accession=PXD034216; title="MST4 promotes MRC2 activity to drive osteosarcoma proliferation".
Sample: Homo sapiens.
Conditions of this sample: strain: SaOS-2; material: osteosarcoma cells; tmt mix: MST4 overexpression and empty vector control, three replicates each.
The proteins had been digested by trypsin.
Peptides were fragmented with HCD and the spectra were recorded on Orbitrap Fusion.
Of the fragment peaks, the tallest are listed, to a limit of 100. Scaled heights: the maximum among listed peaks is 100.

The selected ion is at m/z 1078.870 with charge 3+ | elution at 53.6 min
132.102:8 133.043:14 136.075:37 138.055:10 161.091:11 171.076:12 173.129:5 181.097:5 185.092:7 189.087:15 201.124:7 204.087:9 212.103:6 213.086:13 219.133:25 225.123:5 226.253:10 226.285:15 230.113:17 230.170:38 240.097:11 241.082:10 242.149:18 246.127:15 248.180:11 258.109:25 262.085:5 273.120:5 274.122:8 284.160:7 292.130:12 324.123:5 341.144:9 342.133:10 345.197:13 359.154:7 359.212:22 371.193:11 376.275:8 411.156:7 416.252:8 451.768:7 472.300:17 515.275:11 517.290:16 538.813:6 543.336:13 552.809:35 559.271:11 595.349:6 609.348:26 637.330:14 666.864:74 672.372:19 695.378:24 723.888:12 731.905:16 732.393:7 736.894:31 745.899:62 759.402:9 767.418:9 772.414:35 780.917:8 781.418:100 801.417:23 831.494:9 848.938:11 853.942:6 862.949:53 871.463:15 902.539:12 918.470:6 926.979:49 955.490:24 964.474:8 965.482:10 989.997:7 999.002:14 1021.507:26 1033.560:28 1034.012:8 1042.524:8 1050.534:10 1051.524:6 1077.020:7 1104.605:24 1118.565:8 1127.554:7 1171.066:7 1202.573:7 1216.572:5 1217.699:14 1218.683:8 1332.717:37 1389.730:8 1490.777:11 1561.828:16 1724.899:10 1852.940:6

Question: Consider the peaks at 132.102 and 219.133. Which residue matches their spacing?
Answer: Peak-to-peak difference 87.031; matches serine (S), residue mass 87.032.

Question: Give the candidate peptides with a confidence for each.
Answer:
  (tmt)-DK(tmt)EAMALDGTAYQGSSSTC(cam)ILQETSL (prob. 99%)

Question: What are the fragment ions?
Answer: [(781.418, "b11²⁺"), (666.864, "b8²⁺"), (745.899, "b10²⁺"), (862.949, "b12²⁺"), (926.979, "b13²⁺"), (230.170, "whole tag"), (1332.717, "b8"), (136.075, "imm. Y"), (552.809, "b6²⁺"), (772.414, "b11-H2O²⁺"), (736.894, "b10-H2O²⁺"), (1033.560, "b5"), (609.348, "b7²⁺"), (258.109, "int(QE)"), (219.133, "y2"), (955.490, "b14²⁺"), (1104.605, "b6"), (695.378, "b9²⁺"), (242.149, "int(LQ)"), (230.113, "int(GTA)"), (517.290, "b5²⁺"), (1561.828, "b11"), (189.087, "int(ST)"), (246.127, "int(C(cam)I-CO)"), (133.043, "imm. C(cam)"), (1217.699, "b7"), (999.002, "b15²⁺"), (345.197, "b1"), (292.130, "int(YQ)"), (902.539, "b4"), (171.076, "int(ST-H2O)"), (371.193, "int(LQE)"), (1490.777, "b10"), (161.091, "int(ST-CO)"), (240.097, "int(QE-H2O)"), (559.271, "y5-H2O"), (1724.899, "b12"), (341.144, "int(QET-H2O)"), (831.494, "b3"), (132.102, "y1"), (274.122, "int(C(cam)I)"), (1034.012, "b16-NH3²⁺"), (1042.524, "b16²⁺"), (1389.730, "b9"), (416.252, "b3²⁺"), (989.997, "b15-H2O²⁺"), (451.768, "b4²⁺"), (1077.020, "b17-H2O²⁺"), (201.124, "y2-H2O"), (1127.554, "b18-H2O²⁺"), (359.154, "int(QET)"), (212.103, "int(GTA-H2O)"), (918.470, "b13-NH3²⁺"), (1852.940, "b13"), (853.942, "b12-H2O²⁺"), (1216.572, "b19²⁺"), (273.120, "int(QGS)"), (262.085, "int(TC(cam))")]

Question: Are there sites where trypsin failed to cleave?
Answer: Cleavage was missed after K2, for a total of 1.

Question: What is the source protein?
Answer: Sodium-dependent multivitamin transporter (SLC5A6, Q9Y289), residues 610 to 635.

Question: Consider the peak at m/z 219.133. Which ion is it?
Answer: mz=219.133; ion=y2; description=the last 2 residues (SL), charge 1+